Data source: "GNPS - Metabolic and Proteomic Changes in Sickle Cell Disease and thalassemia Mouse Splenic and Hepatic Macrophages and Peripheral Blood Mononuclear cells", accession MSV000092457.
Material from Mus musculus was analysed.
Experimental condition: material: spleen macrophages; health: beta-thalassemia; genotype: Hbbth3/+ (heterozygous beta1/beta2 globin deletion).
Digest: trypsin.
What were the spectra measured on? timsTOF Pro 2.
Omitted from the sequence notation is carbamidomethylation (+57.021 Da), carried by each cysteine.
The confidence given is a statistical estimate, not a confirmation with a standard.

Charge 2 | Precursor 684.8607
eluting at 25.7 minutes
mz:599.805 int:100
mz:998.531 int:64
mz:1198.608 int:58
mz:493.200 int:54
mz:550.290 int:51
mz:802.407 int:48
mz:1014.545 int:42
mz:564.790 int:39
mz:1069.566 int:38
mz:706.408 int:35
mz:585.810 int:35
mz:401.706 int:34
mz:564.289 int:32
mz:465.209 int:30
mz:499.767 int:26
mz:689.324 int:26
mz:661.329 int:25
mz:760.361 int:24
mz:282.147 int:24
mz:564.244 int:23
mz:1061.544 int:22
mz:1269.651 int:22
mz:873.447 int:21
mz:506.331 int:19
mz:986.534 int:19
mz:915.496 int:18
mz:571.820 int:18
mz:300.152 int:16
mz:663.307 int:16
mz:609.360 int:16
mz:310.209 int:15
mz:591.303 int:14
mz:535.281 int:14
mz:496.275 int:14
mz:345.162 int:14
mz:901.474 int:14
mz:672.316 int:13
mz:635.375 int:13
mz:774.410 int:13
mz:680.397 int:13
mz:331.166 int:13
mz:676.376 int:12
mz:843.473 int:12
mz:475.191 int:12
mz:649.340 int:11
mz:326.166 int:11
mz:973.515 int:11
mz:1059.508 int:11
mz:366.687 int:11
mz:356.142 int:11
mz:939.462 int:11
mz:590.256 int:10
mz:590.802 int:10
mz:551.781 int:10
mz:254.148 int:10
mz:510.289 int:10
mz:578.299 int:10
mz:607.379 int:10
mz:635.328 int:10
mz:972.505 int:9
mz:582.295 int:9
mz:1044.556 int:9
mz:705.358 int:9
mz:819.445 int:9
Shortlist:
* ADILEM(+15.99)AVSYLK 0.90
Molecular formula: C61H101N13O20S; Precursor error: +4.5 ppm; Share of listed intensity explained: 15%; Backbone bonds with an ion: 5 of 11; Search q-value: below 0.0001; Species: Mus musculus; Measured neutral mass: 1367.707 Da; Order not fixed by the main ion series: D2-I3, L4-M6, S9-K12
Identified fragments: 282.15 is b3-18; 300.15 is b3; 510.29 is y4; 535.28 is y9^2; 609.36 is y5; 649.34 is y11^2; 680.40 is y6; 689.32 is b6; 760.36 is b7; 939.46 is y8-17; 1069.57 is y9